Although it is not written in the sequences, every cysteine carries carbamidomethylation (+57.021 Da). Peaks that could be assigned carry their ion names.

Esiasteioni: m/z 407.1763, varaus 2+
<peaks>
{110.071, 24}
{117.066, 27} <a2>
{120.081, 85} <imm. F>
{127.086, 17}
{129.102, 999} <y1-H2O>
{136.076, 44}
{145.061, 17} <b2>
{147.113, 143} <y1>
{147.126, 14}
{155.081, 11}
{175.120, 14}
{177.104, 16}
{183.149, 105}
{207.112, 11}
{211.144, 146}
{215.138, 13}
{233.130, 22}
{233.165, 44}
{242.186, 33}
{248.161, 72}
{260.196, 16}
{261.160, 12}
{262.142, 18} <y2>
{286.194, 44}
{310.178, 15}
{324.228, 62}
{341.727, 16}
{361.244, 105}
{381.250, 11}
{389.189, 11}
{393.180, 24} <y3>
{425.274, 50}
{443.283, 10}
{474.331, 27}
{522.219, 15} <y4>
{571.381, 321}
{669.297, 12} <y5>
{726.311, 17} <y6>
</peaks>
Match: SGFEMDK (90%)
Modified residues: none
Formula: C34H52N8O13S
Share of listed intensity explained: 51%
Species: Homo sapiens
Precursor neutral mass: 812.338 Da
Order not fixed by the main ion series: none

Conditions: The material is from Homo sapiens. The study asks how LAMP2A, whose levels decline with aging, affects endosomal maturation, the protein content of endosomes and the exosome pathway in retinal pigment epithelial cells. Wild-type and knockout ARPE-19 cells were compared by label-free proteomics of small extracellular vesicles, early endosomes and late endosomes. Protein cleavage by trypsin. Measurements were performed with Q Exactive HF as the instrument.